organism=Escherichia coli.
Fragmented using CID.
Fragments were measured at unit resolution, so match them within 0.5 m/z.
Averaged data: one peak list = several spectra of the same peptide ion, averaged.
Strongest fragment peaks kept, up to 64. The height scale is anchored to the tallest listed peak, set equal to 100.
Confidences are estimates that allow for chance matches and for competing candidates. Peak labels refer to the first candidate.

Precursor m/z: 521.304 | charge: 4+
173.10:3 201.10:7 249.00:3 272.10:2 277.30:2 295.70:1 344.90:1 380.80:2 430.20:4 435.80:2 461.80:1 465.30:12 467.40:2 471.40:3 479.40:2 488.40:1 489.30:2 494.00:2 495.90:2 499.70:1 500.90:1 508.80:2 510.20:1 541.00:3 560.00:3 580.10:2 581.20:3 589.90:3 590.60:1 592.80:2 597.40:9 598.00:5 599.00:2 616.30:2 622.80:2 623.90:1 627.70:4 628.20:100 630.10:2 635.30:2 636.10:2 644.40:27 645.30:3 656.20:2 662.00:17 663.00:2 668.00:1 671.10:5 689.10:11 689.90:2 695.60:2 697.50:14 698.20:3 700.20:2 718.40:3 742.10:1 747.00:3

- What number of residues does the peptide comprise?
  Its length is 19 residues.

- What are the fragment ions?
  201.10 b2 | 465.30 y13+++ | 597.40 y11++ | 628.20 b11++ | 662.00 y12++ | 671.10 b6-H2O | 689.10 b6 | 689.90 b6 isotope | 697.50 y13++ | 747.00 y14++

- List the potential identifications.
  TVPYEVAEIRPQVGGIIIK, secure

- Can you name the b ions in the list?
  b2, b6 and b11.

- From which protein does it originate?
  Multidrug resistance protein MdtE (mdtE, P37636), residues 56 to 74.

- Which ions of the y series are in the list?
  y11, y12, y13 and y14.